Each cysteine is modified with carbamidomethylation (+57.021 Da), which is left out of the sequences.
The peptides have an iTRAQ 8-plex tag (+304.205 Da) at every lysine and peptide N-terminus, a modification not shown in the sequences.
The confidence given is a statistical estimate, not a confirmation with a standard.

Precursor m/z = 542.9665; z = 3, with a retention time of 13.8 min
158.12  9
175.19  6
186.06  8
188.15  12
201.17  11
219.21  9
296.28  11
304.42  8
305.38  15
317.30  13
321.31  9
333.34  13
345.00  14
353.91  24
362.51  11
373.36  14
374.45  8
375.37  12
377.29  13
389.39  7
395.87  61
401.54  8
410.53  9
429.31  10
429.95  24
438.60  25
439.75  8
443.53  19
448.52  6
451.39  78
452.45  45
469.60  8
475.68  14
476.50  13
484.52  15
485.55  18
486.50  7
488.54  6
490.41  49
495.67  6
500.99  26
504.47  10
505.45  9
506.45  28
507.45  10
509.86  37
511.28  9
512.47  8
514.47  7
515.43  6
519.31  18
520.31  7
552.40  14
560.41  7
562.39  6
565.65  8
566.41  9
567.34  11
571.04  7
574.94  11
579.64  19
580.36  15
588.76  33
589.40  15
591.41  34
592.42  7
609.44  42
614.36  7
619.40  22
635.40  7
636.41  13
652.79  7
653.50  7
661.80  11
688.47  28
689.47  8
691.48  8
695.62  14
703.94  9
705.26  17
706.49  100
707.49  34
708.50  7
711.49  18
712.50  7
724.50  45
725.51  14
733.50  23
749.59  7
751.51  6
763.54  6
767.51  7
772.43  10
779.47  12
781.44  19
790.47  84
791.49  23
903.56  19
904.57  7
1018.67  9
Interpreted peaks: 451.39: y1, 552.40: y2, 609.44: y3, 305.38: y3(2+), 724.50: y4, 490.41: b2, 619.40: b3, 733.50: b4, 790.47: b5, 395.87: b5(2+), 903.56: b6, 1018.67: b7, 509.86: b7(2+), 588.76: b9(2+), 706.49: y4-H2O, 560.41: y8-H2O(2+), 772.43: b5-H2O, 500.99: b7-H2O(2+), 591.41: a3, 707.49: y4-H2O iso1, 725.51: y4 iso1, 791.49: b5 iso1, 904.57: b6 iso1
Possible sequences:
- GQENGLDGTK: very strong, 99%
Mods: only the fixed ones | Chemical formula: C54[13C]14H115N19[15N]2O24 | Calculated monoisotopic mass: 1625.8834 Da | Error: -3.5 ppm | Matched intensity: 47% | Bond coverage: 8 of 9 | Protein match: Ubiquitin associated protein 2-like (Ubap2l, A0A8I5ZUK2) | Protein positions: 163-172 | Observed mass: 1625.878 Da | Order taken from the database: G1-Q2

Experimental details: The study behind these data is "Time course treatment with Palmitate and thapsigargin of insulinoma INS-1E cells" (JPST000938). The sample derives from Rattus rattus. Conditions of this sample: material: INS-1E insulinoma cells; strain: INS-1E. Protease used: trypsin. The instrument in this experiment was LTQ Orbitrap Velos; ions were fragmented by CID. Fragments were measured at unit resolution, so match them within 0.5 m/z.